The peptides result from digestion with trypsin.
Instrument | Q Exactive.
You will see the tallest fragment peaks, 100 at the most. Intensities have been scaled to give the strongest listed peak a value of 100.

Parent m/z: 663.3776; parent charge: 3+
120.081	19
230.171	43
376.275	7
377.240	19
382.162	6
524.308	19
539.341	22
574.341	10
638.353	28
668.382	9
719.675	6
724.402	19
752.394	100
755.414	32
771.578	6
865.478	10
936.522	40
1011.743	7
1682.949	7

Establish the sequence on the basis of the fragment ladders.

With a charge of 3+, the precursor at m/z 663.3776 amounts to 1987.111 Da as a neutral molecule.

The y ladder begins at 19.018 (water plus a proton) and is read from the C-terminus:
y2 539.341: +520.323 = a gap that fits K(+229.16) + Y (order open)
y3 668.382: +129.041 = E
y4 755.414: +87.032 = S
The gap from the last y ion to the whole peptide (MH+) is 1232.70, which corresponds to an unassigned stretch

Take a proton (1.007) as the start and read the b series from the N-terminus:
b1 377.240: +376.233 = F with the terminal +229.16
b2 524.308: +147.068 = F
b3 638.353: +114.045 = N
b4 752.394: +114.041 = N
b5 865.478: +113.084 = L/I
b6 936.522: +71.044 = A

Between the cleavages of b 936.522 and y 755.414, by the precursor mass: 297.19 = an unassigned stretch

These steps get as far as [+229.1629]-FFNNLA[297.19 Da]SE[520.323 Da], leaving the gaps open. Read L as L or I.

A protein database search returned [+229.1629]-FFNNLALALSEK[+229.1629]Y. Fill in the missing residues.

297.19 = LAL (calculated 297.205)
520.323 = K[+229.1629]Y (calculated 520.321)
Its calculated mass is 1987.118 Da, and the precursor gives 1987.111.

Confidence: 0.99
Ions assigned: b4 at 752.394, cleaved tag at 230.171, b6 at 936.522, y4 at 755.414, b3 at 638.353, y2 at 539.341, b2 at 524.308, y11-NH3^2 at 724.402, b1 at 377.240, immonium F at 120.081, b5 at 865.478, internal SEK[+229.1629] at 574.341, y3 at 668.382